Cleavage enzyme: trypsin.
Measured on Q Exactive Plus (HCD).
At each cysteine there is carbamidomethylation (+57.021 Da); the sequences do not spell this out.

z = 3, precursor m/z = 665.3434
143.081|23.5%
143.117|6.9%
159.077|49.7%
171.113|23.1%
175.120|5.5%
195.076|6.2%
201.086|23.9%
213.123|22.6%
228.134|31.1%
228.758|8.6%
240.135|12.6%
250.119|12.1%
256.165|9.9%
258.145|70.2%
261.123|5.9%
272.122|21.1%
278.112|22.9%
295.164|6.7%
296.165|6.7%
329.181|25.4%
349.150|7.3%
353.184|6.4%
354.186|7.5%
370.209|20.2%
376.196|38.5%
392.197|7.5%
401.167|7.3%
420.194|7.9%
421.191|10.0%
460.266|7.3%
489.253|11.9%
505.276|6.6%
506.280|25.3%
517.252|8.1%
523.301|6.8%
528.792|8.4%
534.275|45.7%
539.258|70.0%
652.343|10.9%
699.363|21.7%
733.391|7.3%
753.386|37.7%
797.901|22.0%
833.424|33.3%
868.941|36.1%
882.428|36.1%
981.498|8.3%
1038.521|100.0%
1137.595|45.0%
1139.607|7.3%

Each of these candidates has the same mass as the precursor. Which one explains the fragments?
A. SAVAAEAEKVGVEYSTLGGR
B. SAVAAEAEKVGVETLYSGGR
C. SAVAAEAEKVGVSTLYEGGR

SAVAAEAEKVGVETLYSGGR, option B. Tally of matched b and y ions: 13 for A, 16 for B and 12 for C.

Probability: 99%
Assigned peaks:
  143.081 internal AA
  143.117 internal AV-CO
  159.077 b2+
  171.113 internal AV
  175.120 y1+
  201.086 internal AE
  240.135 b3-H2O+
  256.165 internal VGV
  258.145 b3+
  261.123 y5-H2O++
  272.122 internal AAE
  329.181 b4+
  376.196 y4+
  401.167 internal AEAE
  539.258 y5+
  652.343 y6+
  733.391 y14++
  753.386 y7+
  797.901 y15++
  833.424 y16++
  868.941 y17++
  882.428 y8+
  981.498 y9+
  1038.521 y10+
  1137.595 y11+